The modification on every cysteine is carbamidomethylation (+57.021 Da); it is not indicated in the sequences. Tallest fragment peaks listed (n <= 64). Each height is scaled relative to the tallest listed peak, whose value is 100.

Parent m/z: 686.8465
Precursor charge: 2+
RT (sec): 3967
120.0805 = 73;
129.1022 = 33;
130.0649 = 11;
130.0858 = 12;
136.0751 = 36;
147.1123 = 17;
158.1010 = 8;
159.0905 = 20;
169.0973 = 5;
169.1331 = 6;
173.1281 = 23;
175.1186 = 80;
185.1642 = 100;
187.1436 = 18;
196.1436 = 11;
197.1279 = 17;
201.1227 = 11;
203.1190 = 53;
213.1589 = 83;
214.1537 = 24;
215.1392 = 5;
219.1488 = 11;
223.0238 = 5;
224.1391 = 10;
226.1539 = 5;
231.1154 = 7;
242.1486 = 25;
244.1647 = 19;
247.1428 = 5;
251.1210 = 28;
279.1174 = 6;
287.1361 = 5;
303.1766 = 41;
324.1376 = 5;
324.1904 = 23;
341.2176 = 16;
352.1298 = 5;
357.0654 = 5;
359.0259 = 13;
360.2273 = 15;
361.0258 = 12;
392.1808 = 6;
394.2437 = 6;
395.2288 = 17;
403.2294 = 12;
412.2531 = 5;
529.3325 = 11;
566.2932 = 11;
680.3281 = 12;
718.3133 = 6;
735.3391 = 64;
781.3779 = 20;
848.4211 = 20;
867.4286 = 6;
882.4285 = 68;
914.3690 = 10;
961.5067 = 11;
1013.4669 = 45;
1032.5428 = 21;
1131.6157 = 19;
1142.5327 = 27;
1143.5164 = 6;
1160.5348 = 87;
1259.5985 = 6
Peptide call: IVFMTTNYIDR
Conf.: 99%
Mods: none | Mass error: -5.3 ppm | Explained intensity: 52% | Backbone bonds with an ion: 9 of 10 | Taxon: Mus musculus | Order not shown by the fragments: I9-D10
Interpreted peaks:
120.08 → imm. F
136.08 → imm. Y
175.12 → y1
185.16 → a2
213.16 → b2
219.15 → int. VF-CO
247.14 → int. VF
251.12 → int. FM-CO
279.12 → int. FM
360.23 → b3
392.18 → int. YID
403.23 → y3
566.29 → y4
680.33 → y5
781.38 → y6
882.43 → y7
1013.47 → y8
1142.53 → y9-H2O
1143.52 → y9-NH3
1160.53 → y9
1259.60 → y10
Looks chimeric with: QLVALIPYGDQR/2 at m/z 686.88, with b2 242.15, y2 303.18, b3 341.22, b4 412.25, y6 735.34, y7 848.42, y8 961.51, y9 1032.54, y10 1131.62

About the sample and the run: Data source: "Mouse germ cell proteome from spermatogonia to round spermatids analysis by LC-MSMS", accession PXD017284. The sample was taken from Mus musculus. Lysis in urea/thiourea/SDS buffer, DTT reduction, IAM alkylation, trypsin digestion; high-pH reversed-phase fractionation into five fractions; Ultimate 3000 nanoLC with Q Exactive HF data-dependent MS/MS. Experimental condition: material: male germ cells; fraction: fraction 4. The protease here was trypsin. Run on Q Exactive HF, fragmented with HCD.